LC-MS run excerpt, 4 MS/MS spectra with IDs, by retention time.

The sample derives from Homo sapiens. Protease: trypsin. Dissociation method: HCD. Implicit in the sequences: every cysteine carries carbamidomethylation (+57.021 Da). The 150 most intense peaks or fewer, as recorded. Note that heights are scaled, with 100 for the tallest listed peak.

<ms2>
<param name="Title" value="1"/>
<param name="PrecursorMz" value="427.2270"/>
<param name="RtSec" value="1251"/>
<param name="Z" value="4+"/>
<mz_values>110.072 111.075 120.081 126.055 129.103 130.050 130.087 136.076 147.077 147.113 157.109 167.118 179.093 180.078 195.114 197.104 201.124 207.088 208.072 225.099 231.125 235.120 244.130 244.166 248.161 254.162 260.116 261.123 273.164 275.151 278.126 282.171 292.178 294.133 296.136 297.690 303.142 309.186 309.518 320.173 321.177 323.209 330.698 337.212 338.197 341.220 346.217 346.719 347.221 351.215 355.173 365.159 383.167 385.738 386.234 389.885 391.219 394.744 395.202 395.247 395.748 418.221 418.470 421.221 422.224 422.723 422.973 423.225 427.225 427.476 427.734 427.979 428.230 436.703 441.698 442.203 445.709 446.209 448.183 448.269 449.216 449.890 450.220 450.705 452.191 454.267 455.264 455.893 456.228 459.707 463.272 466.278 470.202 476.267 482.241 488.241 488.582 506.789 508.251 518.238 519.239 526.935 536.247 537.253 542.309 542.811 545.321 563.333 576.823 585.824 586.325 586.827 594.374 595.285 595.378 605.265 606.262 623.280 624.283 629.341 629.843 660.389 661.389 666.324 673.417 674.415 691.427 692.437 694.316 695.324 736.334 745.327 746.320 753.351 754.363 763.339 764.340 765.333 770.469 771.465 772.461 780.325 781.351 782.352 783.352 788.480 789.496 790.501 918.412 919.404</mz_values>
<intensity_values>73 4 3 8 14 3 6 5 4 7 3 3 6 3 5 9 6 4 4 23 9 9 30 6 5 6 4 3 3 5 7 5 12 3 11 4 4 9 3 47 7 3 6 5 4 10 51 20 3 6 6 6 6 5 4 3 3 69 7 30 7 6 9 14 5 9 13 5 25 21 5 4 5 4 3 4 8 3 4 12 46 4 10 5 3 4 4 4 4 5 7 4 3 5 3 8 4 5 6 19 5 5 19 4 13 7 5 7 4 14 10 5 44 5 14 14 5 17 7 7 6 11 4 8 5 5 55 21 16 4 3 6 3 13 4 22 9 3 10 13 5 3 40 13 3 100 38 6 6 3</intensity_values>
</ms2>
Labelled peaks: 110.072 imm H, 111.075 imm H iso1, 129.103 y1-18, 130.087 y1-17, 136.076 imm Y, 147.113 y1, 167.118 int(PP-28), 195.114 int(PP), 197.104 int(SH-28), 207.088 int(SH-18), 225.099 int(SH), 235.120 int(HP), 244.166 y2, 254.162 int(PR), 260.116 b4-17^2, 278.126 int(ASH-18), 292.178 a2, 296.136 int(ASH), 297.690 y5^2, 309.186 y8^3, 309.518 y8^3 iso1, 320.173 b2, 321.177 b2 iso1, 323.209 y3-18, 338.197 y9^3, 341.220 y3, 346.217 y6^2, 346.719 y6^2 iso1, 347.221 y6^2 iso2, 351.215 int(PPR), 383.167 int(SASH), 386.234 y7-17^2, 394.744 y7^2, 395.247 y7^2 iso1, 395.748 y7^2 iso2, 421.221 a3, 422.224 a3 iso1, 422.723 parent-18^4, 422.973 parent-17^4, 423.225 parent-17^4 iso1, 427.225 parent^4, 427.476 parent^4 iso1, 448.269 int(PPPR), 449.216 b3, 450.220 b3 iso1, 450.705 b8-18^2, 455.893 b12^3, 456.228 b12^3 iso1, 459.707 b8^2, 463.272 y8^2, 488.241 b13^3, 506.789 y9^2, 508.251 a4, 518.238 b4-18, 519.239 b4-18 iso1, 536.247 b4, 537.253 b4 iso1, 542.309 y10^2, 542.811 y10^2 iso1, 545.321 int(PPPRP), 576.823 y11-18^2, 585.824 y11^2, 586.325 y11^2 iso1, 586.827 y11^2 iso2, 594.374 y5, 595.285 a5, 595.378 y5 iso1, 605.265 b5-18, 623.280 b5, 624.283 b5 iso1, 629.341 y12^2, 629.843 y12^2 iso1, 666.324 a6, 691.427 y6, 692.437 y6 iso1, 694.316 b6, 695.324 b6 iso1, 753.351 a7, 763.339 b7-18, 764.340 b7-18 iso1, 781.351 b7, 782.352 b7 iso1, 783.352 b7 iso2, 788.480 y7, 918.412 b8
Proposed peptide: RYESSASHPPPRPPK, probability 99%
Cleavages seen: 12 of 14 | Residues the ladder does not order: R1-Y2, P11-R12

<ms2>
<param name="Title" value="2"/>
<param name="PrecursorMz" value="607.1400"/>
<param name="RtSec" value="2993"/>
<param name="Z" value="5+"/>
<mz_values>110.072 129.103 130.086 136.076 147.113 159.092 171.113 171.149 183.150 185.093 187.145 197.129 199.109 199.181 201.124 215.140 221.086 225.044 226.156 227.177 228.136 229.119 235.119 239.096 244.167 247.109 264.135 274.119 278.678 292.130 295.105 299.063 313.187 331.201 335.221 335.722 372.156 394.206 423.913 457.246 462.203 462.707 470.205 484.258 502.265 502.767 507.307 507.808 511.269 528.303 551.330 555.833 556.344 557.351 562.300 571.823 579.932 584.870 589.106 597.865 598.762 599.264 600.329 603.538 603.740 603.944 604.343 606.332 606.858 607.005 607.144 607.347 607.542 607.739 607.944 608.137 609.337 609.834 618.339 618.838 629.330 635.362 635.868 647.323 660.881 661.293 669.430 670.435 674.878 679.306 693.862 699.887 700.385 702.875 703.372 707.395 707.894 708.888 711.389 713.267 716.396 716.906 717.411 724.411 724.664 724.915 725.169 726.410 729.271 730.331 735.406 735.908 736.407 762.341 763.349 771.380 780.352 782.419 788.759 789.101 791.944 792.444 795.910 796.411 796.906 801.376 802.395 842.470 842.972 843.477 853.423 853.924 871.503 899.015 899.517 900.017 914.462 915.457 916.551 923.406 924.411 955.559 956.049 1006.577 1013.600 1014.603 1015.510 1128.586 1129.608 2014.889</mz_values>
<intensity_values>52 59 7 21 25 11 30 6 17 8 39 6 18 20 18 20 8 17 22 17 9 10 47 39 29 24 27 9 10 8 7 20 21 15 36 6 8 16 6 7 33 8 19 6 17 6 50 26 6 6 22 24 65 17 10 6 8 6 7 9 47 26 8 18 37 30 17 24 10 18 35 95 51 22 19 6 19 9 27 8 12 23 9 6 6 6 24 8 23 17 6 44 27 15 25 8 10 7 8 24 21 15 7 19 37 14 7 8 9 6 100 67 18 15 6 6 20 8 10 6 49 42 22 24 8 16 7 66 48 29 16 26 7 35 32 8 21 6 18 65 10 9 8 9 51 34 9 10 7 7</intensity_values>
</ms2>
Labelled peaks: 110.072 imm H, 129.103 y1-18, 130.086 y1-17, 147.113 y1, 226.156 y2-18, 235.119 b2, 244.167 y2, 278.678 y5^2, 313.187 y3-18, 331.201 y3, 335.221 y6^2, 335.722 y6^2 iso1, 423.913 y11^3, 502.265 b9-18^2, 502.767 b9-18^2 iso1, 511.269 b9^2, 528.303 y14^3, 556.344 y5, 557.351 y5 iso1, 603.538 parent-18^5, 603.740 parent-17^5, 603.944 parent-17^5 iso1, 607.144 parent^5, 607.347 parent^5 iso1, 607.542 parent^5 iso2, 607.739 parent^5 iso3, 609.337 b11-18^2, 609.834 b11-18^2 iso1, 618.339 b11^2, 618.838 b11^2 iso1, 635.362 y11^2, 635.868 y11^2 iso1, 661.293 b6-18, 669.430 y6, 670.435 y6 iso1, 674.878 b12^2, 679.306 b6, 699.887 y12^2, 700.385 y12^2 iso1, 716.396 b13-18^2, 726.410 y13-18^2, 735.406 y13^2, 735.908 y13^2 iso1, 736.407 y13^2 iso2, 762.341 b7-18, 763.349 b7-18 iso1, 780.352 b7, 791.944 y14^2, 792.444 y14^2 iso1, 842.470 y15^2, 842.972 y15^2 iso1, 843.477 y15^2 iso2, 899.015 y16^2, 899.517 y16^2 iso1, 900.017 y16^2 iso2, 955.559 y17^2
Proposed peptide: HPSVEETKLTLLTLAEERTVDLPKSPK, probability 99%
Cleavages seen: 16 of 26 | Residues the ladder does not order: H1-P2, S3-E6, K8-L9, E17-D21, P23-K24

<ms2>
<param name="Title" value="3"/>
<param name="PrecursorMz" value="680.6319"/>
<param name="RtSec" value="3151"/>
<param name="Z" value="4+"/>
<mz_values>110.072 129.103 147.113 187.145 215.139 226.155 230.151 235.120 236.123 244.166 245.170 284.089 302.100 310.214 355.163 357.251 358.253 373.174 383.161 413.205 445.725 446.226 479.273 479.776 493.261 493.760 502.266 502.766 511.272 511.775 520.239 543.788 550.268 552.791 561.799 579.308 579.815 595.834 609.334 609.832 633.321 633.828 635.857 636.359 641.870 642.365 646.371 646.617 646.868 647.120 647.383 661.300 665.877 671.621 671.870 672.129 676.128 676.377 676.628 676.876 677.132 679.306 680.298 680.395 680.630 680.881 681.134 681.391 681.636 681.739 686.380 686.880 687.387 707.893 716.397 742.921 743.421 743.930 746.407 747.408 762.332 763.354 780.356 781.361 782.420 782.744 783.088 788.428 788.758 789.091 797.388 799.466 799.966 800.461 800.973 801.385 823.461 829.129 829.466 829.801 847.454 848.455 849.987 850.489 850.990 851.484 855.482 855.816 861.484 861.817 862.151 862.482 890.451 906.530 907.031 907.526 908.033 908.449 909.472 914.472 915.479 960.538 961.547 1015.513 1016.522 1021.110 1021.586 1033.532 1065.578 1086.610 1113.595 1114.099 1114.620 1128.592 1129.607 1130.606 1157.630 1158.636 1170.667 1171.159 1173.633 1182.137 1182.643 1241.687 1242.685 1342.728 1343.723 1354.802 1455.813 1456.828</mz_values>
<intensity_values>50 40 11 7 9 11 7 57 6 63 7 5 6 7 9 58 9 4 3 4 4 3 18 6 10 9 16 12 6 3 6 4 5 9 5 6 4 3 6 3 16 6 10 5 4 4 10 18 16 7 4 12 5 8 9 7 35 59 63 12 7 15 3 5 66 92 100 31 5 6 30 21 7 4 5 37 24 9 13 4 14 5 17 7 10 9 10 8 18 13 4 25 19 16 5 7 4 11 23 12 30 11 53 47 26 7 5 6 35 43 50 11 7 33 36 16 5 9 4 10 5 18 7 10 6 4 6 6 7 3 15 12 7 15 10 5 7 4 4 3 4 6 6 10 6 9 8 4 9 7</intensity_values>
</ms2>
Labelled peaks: 110.072 imm H, 129.103 y1-18, 147.113 y1, 187.145 int(LT-28), 215.139 int(LT), 226.155 y2-18, 230.151 int(TK), 235.120 b2, 236.123 b2 iso1, 244.166 y2, 245.170 y2 iso1, 357.251 y3, 358.253 y3 iso1, 413.205 int(PSVE), 445.725 b8-18^2, 446.226 b8-18^2 iso1, 479.273 y8^2, 479.776 y8^2 iso1, 502.266 b9-18^2, 502.766 b9-18^2 iso1, 511.272 b9^2, 511.775 b9^2 iso1, 543.788 y9^2, 550.268 b5, 552.791 b10-18^2, 561.799 b10^2, 579.308 y10^2, 609.334 b11-18^2, 609.832 b11-18^2 iso1, 635.857 y11^2, 636.359 y11^2 iso1, 647.383 y17^3, 661.300 b6-18, 665.877 b12-18^2, 676.128 parent-18^4, 676.377 parent-17^4, 676.628 parent-17^4 iso1, 676.876 parent-17^4 iso2, 677.132 parent-17^4 iso3, 680.630 parent^4, 680.881 parent^4 iso1, 681.134 parent^4 iso2, 681.391 parent^4 iso3, 686.380 y12^2, 686.880 y12^2 iso1, 687.387 y12^2 iso2, 716.397 b13-18^2, 742.921 y13^2, 743.421 y13^2 iso1, 780.356 b7, 781.361 b7 iso1, 788.428 b21^3, 788.758 b21^3 iso1, 789.091 b21^3 iso2, 799.466 y14^2, 799.966 y14^2 iso1, 800.461 y14^2 iso2, 829.129 y22^3, 829.466 y22^3 iso1, 829.801 y22^3 iso2, 849.987 y15^2, 850.489 y15^2 iso1, 850.990 y15^2 iso2, 861.484 y23^3, 861.817 y23^3 iso1, 862.151 y23^3 iso2, 862.482 y23^3 iso3, 890.451 b8-18, 906.530 y16^2, 907.031 y16^2 iso1, 907.526 y16^2 iso2, 908.033 y16^2 iso3, 908.449 b8, 1021.110 y18^2, 1157.630 y10, 1158.636 y10 iso1, 1173.633 b21-17^2, 1182.137 b21^2, 1182.643 b21^2 iso1
Proposed peptide: HPSVEETKLTLLTLAEERTVDLPK, probability 99%
Cleavages seen: 17 of 23 | Residues the ladder does not order: S3-E5, E17-D21

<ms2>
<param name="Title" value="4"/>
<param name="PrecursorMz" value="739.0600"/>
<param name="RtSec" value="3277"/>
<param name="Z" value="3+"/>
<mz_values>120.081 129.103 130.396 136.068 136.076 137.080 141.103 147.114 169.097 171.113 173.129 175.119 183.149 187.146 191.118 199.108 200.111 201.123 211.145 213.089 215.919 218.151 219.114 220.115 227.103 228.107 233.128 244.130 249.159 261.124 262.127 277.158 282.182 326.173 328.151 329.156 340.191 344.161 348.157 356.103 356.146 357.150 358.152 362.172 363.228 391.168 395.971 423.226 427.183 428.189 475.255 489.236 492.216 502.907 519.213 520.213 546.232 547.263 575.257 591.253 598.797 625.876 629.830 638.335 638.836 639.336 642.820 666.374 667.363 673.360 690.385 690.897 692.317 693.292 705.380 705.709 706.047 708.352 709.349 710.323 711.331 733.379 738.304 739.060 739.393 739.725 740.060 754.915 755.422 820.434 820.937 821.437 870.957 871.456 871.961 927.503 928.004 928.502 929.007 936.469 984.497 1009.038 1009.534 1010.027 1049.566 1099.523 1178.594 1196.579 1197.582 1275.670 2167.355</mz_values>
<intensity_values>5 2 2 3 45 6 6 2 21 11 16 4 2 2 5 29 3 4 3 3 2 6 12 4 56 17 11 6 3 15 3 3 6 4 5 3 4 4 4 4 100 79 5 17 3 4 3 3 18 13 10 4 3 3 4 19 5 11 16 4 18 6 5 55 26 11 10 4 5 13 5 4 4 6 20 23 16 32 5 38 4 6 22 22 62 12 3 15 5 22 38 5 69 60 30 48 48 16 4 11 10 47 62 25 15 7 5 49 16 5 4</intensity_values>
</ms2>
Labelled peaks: 136.076 imm Y, 137.080 imm Y iso1, 171.113 a2, 175.119 y1, 199.108 b2, 200.111 b2 iso1, 344.161 b3-18, 362.172 b3, 475.255 b4, 625.876 y11^2, 666.374 y6, 690.385 y12^2, 705.380 y18^3, 705.709 y18^3 iso1, 706.047 y18^3 iso2, 733.379 parent-17^3, 739.060 parent^3, 754.915 y13^2, 755.422 y13^2 iso1, 820.434 y14^2, 820.937 y14^2 iso1, 821.437 y14^2 iso2, 870.957 y15^2, 871.456 y15^2 iso1, 871.961 y15^2 iso2, 927.503 y16^2, 928.004 y16^2 iso1, 928.502 y16^2 iso2, 929.007 y16^2 iso3, 1009.038 y17^2, 1009.534 y17^2 iso1, 1010.027 y17^2 iso2
Proposed peptide: TPYLTMEEITRTIHIGPSR, probability 99%
Cleavages seen: 10 of 18 | Residues the ladder does not order: I9-I13, H14-S18